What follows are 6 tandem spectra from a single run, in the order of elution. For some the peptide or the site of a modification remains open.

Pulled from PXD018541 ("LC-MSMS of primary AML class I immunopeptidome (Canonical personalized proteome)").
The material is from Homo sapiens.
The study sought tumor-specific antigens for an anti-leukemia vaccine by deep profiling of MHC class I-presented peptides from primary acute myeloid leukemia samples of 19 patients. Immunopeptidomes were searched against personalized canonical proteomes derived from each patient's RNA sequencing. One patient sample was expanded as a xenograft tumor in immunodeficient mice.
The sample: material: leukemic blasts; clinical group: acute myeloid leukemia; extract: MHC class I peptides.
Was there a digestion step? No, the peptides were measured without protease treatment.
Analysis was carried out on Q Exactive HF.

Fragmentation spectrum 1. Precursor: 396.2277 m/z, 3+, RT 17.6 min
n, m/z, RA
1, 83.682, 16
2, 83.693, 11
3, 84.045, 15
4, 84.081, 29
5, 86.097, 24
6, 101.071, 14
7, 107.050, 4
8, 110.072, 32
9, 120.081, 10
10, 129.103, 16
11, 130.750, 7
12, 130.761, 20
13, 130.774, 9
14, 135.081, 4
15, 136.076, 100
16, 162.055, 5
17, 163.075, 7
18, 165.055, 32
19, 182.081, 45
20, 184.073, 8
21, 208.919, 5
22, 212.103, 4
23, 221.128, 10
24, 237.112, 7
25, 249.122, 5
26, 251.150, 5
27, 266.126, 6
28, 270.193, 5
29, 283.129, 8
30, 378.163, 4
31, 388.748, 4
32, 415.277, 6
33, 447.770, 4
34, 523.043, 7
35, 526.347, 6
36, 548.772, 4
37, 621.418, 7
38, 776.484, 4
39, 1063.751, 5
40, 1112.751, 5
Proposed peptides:
* LRQKIHQTY (confidence 99%)
Modified residues: none; Elemental formula: C53H87N17O14; Observed mass: 1185.661 Da; Order not shown by the fragments: L1-R2, Q3-K4, I5-H6
Fragment annotation: 182.08 y1 +Y | 283.13 y2 +T | 270.19 b2 +LR | 526.35 b4 +QK | 776.48 b6 +IH | 388.75 b6(2+) | 621.42 b5-H2O | 251.15 int IH | 266.13 int HQ | 84.05 imm Q-NH3 | 84.08 imm K-NH3 | 86.10 imm L/I | 101.07 imm Q | 110.07 imm H | 136.08 imm Y

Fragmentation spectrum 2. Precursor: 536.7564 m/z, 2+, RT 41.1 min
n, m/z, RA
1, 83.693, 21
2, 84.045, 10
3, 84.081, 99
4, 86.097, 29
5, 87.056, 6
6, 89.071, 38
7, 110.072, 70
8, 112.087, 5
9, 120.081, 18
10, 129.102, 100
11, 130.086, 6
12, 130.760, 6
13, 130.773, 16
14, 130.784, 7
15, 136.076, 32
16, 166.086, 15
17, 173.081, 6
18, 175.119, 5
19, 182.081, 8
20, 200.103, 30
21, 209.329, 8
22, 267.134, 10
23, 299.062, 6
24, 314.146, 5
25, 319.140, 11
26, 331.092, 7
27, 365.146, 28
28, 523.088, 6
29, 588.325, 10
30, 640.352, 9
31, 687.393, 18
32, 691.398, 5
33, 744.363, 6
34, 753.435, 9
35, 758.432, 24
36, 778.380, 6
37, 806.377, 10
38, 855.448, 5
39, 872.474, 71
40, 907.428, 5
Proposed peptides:
* KREDGGYTF (confidence 90%)
Modified residues: none; Elemental formula: C47H69N13O16; Observed mass: 1071.498 Da; Order not shown by the fragments: K1-Y7
Fragment annotation: 166.09 y1 +F | 267.13 y2 +T | 806.38 b7 | 907.43 b8 +T | 778.38 a7 | 84.05 imm E-H2O | 84.08 imm K-NH3 | 112.09 imm R-NH3 | 120.08 imm F | 136.08 imm Y

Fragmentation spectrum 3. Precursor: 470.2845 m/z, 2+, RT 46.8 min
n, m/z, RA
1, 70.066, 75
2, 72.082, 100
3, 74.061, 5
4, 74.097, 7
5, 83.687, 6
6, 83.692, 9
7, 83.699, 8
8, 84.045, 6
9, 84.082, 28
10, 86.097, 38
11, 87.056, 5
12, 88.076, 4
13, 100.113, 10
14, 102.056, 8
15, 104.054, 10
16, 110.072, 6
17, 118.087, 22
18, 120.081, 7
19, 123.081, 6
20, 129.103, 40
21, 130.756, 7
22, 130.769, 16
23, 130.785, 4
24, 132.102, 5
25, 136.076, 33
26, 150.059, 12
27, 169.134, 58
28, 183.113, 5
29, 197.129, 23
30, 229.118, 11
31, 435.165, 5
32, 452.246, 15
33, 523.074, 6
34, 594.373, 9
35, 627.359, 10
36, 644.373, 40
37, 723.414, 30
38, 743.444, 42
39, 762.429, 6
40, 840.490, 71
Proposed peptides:
* VPVARVAEV (confidence 98%)
Modified residues: none; Elemental formula: C42H74N12O12; Observed mass: 938.554 Da; Order not shown by the fragments: A4-E8
Fragment annotation: 118.09 y1 +V | 644.37 y6 | 743.44 y7 +V | 840.49 y8 +P | 197.13 b2 +VP | 229.12 y2-H2O | 169.13 a2 | 594.37 int PVARVA | 70.07 imm P | 72.08 imm V | 84.05 imm E-H2O | 102.06 imm E

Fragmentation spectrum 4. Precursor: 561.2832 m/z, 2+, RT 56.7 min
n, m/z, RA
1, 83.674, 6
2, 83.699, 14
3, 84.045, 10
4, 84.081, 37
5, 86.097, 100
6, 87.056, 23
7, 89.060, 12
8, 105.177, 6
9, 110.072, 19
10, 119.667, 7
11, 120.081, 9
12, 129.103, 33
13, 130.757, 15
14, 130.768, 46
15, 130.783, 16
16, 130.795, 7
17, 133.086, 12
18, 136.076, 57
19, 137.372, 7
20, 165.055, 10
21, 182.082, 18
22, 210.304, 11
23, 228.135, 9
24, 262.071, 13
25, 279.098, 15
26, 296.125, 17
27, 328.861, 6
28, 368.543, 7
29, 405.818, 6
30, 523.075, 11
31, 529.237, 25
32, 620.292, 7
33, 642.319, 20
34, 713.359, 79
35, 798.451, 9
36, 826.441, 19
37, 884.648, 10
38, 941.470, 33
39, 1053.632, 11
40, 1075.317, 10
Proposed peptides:
* QREDIALNY (confidence 99%)
Modified residues: none; Elemental formula: C48H76N14O17; Observed mass: 1120.552 Da; Order not shown by the fragments: Q1-D4
Fragment annotation: 182.08 y1 +Y | 296.13 y2 +N | 529.24 b4 | 642.32 b5 +I | 713.36 b6 +A | 826.44 b7 +L | 279.10 y2-NH3 | 798.45 a7 | 228.14 int LN | 84.05 imm E-H2O | 86.10 imm L/I | 87.06 imm N | 136.08 imm Y

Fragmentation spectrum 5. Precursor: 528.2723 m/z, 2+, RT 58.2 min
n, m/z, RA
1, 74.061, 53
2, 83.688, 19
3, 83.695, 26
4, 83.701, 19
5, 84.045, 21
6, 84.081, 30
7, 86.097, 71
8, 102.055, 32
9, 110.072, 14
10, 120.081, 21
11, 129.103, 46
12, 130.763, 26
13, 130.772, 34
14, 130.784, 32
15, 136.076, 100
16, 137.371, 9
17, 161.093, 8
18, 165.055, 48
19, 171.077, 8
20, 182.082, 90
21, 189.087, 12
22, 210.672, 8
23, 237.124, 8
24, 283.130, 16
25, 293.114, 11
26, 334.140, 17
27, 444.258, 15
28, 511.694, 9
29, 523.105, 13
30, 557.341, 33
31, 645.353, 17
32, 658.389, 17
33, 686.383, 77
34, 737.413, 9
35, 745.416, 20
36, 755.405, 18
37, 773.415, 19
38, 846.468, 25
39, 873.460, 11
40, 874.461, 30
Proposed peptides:
* SRSLLESTY (confidence 99%)
Modified residues: none; Elemental formula: C45H74N12O17; Observed mass: 1054.530 Da; Order not shown by the fragments: S1-L4
Fragment annotation: 182.08 y1 +Y | 283.13 y2 +T | 444.26 b4 | 557.34 b5 +L | 686.38 b6 +E | 773.42 b7 +S | 874.46 b8 +T | 755.41 b7-H2O | 658.39 a6 | 745.42 a7 | 846.47 a8 | 161.09 int ST-CO | 171.08 int ST-H2O | 189.09 int ST | 74.06 imm T | 84.05 imm E-H2O | 86.10 imm L/I | 102.06 imm E | 136.08 imm Y

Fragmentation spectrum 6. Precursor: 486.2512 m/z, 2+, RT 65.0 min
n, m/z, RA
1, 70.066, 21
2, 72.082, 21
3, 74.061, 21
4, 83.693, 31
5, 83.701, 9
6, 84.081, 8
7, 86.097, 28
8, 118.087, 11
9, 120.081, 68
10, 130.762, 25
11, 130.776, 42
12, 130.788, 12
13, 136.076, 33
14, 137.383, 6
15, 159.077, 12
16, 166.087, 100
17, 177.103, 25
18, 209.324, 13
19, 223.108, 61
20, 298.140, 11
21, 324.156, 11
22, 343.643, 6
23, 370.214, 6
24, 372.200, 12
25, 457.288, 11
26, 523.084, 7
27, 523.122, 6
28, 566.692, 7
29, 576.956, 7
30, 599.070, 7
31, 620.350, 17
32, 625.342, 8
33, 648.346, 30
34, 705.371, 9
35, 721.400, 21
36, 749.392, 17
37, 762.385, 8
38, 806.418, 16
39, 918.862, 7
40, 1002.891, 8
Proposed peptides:
* SRGALYTGF (confidence 80%)
Observed mass: 970.488 Da
Fragment annotation: 166.09 y1 +F | 223.11 y2 +G | 324.16 y3 +T | 372.20 b4 | 648.35 b6 +LY | 749.39 b7 +T | 806.42 b8 +G | 620.35 a6 | 721.40 a7 | 159.08 int TG | 74.06 imm T | 86.10 imm L/I | 120.08 imm F | 136.08 imm Y